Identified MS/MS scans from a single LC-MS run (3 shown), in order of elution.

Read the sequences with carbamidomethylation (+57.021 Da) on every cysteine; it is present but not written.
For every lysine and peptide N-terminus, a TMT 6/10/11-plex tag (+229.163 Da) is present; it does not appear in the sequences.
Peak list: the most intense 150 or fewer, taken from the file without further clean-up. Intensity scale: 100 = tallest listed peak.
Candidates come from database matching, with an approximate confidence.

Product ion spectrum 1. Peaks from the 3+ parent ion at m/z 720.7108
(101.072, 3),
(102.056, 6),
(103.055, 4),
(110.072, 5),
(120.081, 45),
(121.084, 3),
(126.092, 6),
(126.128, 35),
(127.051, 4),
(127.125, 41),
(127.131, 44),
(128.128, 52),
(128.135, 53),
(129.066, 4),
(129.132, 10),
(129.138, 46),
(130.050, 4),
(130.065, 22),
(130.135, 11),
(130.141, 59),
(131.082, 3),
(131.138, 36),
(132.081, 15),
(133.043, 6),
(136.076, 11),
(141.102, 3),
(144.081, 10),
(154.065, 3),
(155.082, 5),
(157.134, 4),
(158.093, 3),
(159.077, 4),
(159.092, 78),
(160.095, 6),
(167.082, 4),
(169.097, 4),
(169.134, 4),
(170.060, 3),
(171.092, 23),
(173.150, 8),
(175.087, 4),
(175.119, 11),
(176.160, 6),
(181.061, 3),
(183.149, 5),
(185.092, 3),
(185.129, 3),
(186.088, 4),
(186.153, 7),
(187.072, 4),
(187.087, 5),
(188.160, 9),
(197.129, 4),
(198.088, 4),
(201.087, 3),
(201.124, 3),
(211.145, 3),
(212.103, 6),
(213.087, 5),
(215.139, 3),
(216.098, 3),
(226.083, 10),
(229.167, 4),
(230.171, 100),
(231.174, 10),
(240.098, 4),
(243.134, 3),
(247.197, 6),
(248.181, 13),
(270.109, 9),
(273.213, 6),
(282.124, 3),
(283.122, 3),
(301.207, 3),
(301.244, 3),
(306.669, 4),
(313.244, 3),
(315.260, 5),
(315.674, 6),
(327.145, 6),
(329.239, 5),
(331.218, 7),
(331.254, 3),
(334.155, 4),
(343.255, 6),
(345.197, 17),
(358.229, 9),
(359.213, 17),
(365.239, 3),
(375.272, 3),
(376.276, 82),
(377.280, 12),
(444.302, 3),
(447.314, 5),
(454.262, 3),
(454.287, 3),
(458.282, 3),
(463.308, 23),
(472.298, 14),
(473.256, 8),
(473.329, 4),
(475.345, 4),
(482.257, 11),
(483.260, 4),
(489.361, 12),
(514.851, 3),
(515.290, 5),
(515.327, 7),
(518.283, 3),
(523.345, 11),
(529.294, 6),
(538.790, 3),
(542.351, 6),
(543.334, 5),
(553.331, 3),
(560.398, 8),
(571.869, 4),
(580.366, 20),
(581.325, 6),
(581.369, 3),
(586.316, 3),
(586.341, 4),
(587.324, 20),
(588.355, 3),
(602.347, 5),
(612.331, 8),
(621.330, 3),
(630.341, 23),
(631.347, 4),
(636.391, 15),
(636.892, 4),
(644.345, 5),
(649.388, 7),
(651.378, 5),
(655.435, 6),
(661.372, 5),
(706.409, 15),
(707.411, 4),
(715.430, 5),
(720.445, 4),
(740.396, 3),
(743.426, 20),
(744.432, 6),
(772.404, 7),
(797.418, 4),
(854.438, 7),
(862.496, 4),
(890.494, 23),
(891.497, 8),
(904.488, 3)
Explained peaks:
* 376.276 = y1
* 523.345 = y2
* 580.366 = y3
* 740.396 = y4
* 797.418 = y5
* 854.438 = y6
* 358.229 = b1
* 529.294 = b3
* 630.341 = b4
* 743.426 = b5
* 890.494 = b6
* 612.331 = b4-H2O
* 602.347 = a4
* 715.430 = a5
* 862.496 = a6
* 186.088 = AGG internal
* 198.088 = SAG-H2O internal
* 216.098 = SAG internal
* 101.072 = Imm-Q
* 120.081 = Imm-F
* 133.043 = Imm-C(cam)
* 159.092 = Imm-W
* 230.171 = intact tag
* 126.128 = reporter ion
* 127.125 = reporter ion
* 127.131 = reporter ion
* 128.128 = reporter ion
* 128.135 = reporter ion
* 129.132 = reporter ion
* 129.138 = reporter ion
* 130.135 = reporter ion
* 130.141 = reporter ion
* 131.138 = reporter ion
* 121.084 = Imm-F isotope
* 160.095 = Imm-W isotope
* 231.174 = intact tag isotope
* 377.280 = y1 isotope
* 581.369 = y3 isotope
* 631.347 = b4 isotope
* 744.432 = b5 isotope
* 891.497 = b6 isotope
Sequence: QGNTLFWASAGGCGFK with an M+1 precursor
Match probability: 99%
Competing matches: none in contention

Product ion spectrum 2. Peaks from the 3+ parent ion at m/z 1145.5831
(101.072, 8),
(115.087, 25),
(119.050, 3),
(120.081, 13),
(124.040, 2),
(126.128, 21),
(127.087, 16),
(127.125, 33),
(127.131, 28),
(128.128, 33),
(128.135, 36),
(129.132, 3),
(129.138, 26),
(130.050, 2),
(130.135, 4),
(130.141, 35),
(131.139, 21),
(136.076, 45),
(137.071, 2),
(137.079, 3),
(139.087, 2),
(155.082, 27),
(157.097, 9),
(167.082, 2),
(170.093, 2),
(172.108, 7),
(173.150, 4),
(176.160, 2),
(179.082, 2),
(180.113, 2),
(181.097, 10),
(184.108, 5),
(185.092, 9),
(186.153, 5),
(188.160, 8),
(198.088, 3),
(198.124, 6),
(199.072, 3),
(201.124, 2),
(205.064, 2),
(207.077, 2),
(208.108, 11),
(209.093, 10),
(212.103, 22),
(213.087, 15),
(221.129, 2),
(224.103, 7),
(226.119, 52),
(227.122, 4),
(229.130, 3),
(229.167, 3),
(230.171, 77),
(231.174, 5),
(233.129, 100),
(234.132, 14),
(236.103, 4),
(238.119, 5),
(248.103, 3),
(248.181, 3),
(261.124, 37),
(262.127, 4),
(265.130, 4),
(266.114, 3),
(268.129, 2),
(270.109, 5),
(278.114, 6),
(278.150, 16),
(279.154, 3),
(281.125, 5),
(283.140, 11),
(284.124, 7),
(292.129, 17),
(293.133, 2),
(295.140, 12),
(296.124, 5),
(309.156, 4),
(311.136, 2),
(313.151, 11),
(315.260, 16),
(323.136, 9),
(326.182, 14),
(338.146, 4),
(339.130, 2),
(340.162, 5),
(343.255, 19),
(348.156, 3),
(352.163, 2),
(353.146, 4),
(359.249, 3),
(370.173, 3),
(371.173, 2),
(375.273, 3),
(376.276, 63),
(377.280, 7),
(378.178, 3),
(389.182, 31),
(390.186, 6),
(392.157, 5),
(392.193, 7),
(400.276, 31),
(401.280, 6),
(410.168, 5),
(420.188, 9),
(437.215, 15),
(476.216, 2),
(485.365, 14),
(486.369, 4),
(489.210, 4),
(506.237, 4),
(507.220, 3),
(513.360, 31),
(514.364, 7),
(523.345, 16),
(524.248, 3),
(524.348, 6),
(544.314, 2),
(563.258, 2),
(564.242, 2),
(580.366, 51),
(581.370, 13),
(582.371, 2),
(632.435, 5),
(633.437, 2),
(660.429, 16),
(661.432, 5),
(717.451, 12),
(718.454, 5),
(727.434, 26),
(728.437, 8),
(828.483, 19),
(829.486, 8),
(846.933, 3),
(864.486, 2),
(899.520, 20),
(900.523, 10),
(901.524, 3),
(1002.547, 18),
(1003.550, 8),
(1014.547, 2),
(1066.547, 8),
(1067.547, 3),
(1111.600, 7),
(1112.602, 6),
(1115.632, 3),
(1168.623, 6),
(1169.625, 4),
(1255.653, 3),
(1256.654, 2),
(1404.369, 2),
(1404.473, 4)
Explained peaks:
* 376.276 = y1
* 523.345 = y2
* 580.366 = y3
* 727.434 = y4
* 828.483 = y5
* 899.520 = y6
* 1014.547 = y7
* 1111.600 = y8
* 1168.623 = y9
* 1255.653 = y10
* 343.255 = b1
* 400.276 = b2
* 513.360 = b3
* 660.429 = b4
* 717.451 = b5
* 864.486 = b6
* 1066.547 = b8
* 359.249 = y1-NH3
* 1002.547 = b8-CH4SO
* 1115.632 = b9-CH4SO
* 315.260 = a1
* 485.365 = a3
* 632.435 = a4
* 212.103 = PGG internal
* 270.109 = GPD internal
* 283.140 = QPG internal
* 284.124 = PDA internal
* 295.140 = PQS-H2O internal
* 309.156 = PGGP internal
* 313.151 = PQS internal
* 340.162 = QPGG internal
* 348.156 = SPY internal
* 370.173 = GPQS internal
* 389.182 = PYQ internal
* 437.215 = PGGPQ internal
* 476.216 = SPYQ internal
* 524.248 = PGGPQS internal
* 101.072 = Imm-Q
* 120.081 = Imm-F
* 136.076 = Imm-Y
* 230.171 = intact tag
* 126.128 = reporter ion
* 127.125 = reporter ion
* 127.131 = reporter ion
* 128.128 = reporter ion
* 128.135 = reporter ion
* 129.132 = reporter ion
* 129.138 = reporter ion
* 130.135 = reporter ion
* 130.141 = reporter ion
* 131.139 = reporter ion
* 137.079 = Imm-Y isotope
* 231.174 = intact tag isotope
* 377.280 = y1 isotope
* 390.186 = PYQ internal isotope
* 401.280 = b2 isotope
* 486.369 = a3 isotope
* 514.364 = b3 isotope
* 524.348 = y2 isotope
* 581.370 = y3 isotope
* 582.371 = y3 2nd isotope
* 633.437 = a4 isotope
* 661.432 = b4 isotope
* 718.454 = b5 isotope
* 728.437 = y4 isotope
* 829.486 = y5 isotope
* 900.523 = y6 isotope
* 901.524 = y6 2nd isotope
* 1003.550 = b8-CH4SO isotope
* 1067.547 = b8 isotope
* 1112.602 = y8 isotope
* 1169.625 = y9 isotope
* 1256.654 = y10 isotope
Sequence: IGIFGM(ox)SDISSPYQPGGPQSGPDATFGFK with an M+2 precursor
Match probability: 99%
Competing matches: none in contention

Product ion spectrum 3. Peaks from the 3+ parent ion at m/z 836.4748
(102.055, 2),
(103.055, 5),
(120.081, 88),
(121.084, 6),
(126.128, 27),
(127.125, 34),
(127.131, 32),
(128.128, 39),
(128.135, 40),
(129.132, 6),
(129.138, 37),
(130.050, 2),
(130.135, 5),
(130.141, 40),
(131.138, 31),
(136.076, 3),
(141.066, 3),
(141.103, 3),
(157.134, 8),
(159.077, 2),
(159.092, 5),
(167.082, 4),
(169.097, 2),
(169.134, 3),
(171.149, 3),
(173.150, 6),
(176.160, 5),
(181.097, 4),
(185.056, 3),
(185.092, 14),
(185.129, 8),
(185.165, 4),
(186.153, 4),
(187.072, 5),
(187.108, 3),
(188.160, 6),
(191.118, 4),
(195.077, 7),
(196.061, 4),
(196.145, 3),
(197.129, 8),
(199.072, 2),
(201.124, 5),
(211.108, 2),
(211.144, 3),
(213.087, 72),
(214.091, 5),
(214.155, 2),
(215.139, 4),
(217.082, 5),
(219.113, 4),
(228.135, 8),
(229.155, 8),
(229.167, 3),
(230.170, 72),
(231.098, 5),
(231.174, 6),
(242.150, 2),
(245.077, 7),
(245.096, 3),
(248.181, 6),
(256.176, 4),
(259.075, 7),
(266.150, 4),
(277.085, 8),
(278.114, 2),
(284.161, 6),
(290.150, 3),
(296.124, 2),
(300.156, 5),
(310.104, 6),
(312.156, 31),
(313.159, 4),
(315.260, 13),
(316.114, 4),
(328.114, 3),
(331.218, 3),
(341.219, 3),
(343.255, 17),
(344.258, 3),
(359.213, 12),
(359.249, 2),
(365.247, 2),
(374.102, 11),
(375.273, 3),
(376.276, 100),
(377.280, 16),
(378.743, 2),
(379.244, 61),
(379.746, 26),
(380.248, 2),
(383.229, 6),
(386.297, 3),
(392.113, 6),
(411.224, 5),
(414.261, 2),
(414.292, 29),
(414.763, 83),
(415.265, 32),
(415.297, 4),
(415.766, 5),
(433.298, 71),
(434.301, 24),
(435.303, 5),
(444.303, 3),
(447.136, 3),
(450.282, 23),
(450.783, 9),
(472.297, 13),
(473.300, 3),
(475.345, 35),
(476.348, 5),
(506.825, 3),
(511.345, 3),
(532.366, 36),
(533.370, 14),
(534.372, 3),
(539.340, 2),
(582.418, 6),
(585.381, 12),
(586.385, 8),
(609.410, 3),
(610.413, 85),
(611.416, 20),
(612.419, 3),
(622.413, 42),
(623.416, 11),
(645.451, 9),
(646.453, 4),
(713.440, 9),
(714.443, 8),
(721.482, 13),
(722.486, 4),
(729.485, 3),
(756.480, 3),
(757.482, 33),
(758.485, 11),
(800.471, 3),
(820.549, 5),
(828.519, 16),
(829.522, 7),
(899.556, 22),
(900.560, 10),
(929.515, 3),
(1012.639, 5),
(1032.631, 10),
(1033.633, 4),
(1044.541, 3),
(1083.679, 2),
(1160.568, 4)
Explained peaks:
* 376.276 = y1
* 475.345 = y2
* 622.413 = y3
* 721.482 = y4
* 820.549 = y5
* 1032.631 = y7
* 343.255 = b1
* 414.292 = b2
* 511.345 = b3
* 610.413 = b4
* 757.482 = b5
* 828.519 = b6
* 899.556 = b7
* 1012.639 = b8
* 1083.679 = b9
* 359.249 = y1-NH3
* 315.260 = a1
* 386.297 = a2
* 582.418 = a4
* 729.485 = a5
* 290.150 = FAA internal
* 300.156 = LAD internal
* 312.156 = PDV internal
* 316.114 = ADE internal
* 374.102 = DEM(ox)-H2O internal
* 392.113 = DEM(ox) internal
* 411.224 = PDVV internal
* 102.055 = Imm-E
* 120.081 = Imm-F
* 230.170 = intact tag
* 126.128 = reporter ion
* 127.125 = reporter ion
* 127.131 = reporter ion
* 128.128 = reporter ion
* 128.135 = reporter ion
* 129.132 = reporter ion
* 129.138 = reporter ion
* 130.135 = reporter ion
* 130.141 = reporter ion
* 131.138 = reporter ion
* 121.084 = Imm-F isotope
* 231.174 = intact tag isotope
* 313.159 = PDV internal isotope
* 344.258 = b1 isotope
* 377.280 = y1 isotope
* 415.297 = b2 isotope
* 476.348 = y2 isotope
* 611.416 = b4 isotope
* 612.419 = b4 2nd isotope
* 623.416 = y3 isotope
* 722.486 = y4 isotope
* 758.485 = b5 isotope
* 829.522 = b6 isotope
* 900.560 = b7 isotope
* 1033.633 = y7 isotope
Sequence: IAPVFAALADEM(ox)PDVVFVK with an M+1 precursor
Match probability: 99%
Competing matches: none in contention

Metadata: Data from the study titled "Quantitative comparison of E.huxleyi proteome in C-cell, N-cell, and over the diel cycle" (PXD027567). The sample analysed here came from Emiliania huxleyi. Peptides were produced with trypsin as the protease. The measurements used Q Exactive HF as the mass spectrometer and HCD for fragmentation.